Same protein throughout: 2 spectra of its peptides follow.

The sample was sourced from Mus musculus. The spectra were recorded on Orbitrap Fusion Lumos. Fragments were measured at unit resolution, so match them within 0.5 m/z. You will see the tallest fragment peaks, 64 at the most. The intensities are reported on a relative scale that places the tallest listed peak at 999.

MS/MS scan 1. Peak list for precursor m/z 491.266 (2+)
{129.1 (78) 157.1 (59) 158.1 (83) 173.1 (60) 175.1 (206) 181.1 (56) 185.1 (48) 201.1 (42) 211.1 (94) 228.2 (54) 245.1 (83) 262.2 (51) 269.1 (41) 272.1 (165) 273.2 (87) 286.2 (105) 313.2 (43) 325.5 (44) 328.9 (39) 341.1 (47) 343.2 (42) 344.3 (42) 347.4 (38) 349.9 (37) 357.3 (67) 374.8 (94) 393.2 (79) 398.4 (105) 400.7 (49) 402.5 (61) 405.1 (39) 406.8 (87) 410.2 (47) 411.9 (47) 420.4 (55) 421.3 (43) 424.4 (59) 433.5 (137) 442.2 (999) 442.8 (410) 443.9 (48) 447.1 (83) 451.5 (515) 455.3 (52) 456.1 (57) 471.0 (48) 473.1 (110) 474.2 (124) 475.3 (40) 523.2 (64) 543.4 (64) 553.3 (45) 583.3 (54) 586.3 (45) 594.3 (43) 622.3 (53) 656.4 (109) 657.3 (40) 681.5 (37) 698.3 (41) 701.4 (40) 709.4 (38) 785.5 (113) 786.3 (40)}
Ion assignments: 442.2 -> precursor-H3PO4++ | 175.1 -> y1 | 272.1 -> y5-H3PO4++ | 474.2 -> y4 | 656.4 -> y6-H3PO4 | 211.1 -> b2-NH3 | 406.8 -> y7-H3PO4++ | 158.1 -> y1-NH3 | 245.1 -> y2-NH3 | 543.4 -> y5-H3PO4 | 523.2 -> b5-H3PO4 | 228.2 -> b2 | 622.3 -> b6-H3PO4 | 262.2 -> y2 | 410.2 -> b4-H3PO4 | 341.1 -> b3 | 313.2 -> a3 | 344.3 -> y3-NH3 | 475.3 -> y4 iso1 | 657.3 -> y6-H3PO4 iso1 | 709.4 -> b7-H3PO4
Best match: ARLS(+79.97)LVSR
ID confidence: 0.99

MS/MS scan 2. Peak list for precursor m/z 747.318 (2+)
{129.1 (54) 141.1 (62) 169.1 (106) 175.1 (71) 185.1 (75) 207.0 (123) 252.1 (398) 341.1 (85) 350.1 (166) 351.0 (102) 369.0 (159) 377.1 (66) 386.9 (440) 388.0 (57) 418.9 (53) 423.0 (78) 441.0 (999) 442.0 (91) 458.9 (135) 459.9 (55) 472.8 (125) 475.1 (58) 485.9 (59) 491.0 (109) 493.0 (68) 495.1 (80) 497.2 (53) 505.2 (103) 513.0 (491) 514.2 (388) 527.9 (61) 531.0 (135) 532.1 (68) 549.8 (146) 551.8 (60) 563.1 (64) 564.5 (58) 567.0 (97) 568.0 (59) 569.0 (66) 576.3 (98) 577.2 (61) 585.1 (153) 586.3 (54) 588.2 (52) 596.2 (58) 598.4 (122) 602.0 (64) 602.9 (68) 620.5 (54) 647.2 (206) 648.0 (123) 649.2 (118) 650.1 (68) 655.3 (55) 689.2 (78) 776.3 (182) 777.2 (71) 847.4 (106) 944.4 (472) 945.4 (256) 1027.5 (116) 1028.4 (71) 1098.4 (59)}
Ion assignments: 944.4 -> y9 | 945.4 -> y9 iso1 | 647.2 -> b6 or y6 | 776.3 -> y7 | 369.0 -> b4 | 549.8 -> y11-H3PO4++ or b5 | 472.8 -> y9++ | 1027.5 -> y10-H3PO4 | 847.4 -> y8 | 505.2 -> y4 | 576.3 -> y5 | 341.1 -> a4 | 777.2 -> y7 iso1 | 175.1 -> y1 | 1028.4 -> y10-H3PO4 iso1 | 377.1 -> y3 | 1098.4 -> y11-H3PO4
Best match: AEPAT(+79.97)PAEAAQSDR
ID confidence: 0.99

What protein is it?
Myb-binding protein 1A (Mybbp1a, Q7TPV4).

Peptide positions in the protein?
AEPATPAEAAQSDR (10-23), ARLSLVSR (1315-1322).

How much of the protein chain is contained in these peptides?
The sequence coverage is 22 of 1344 residues, equal to 2%.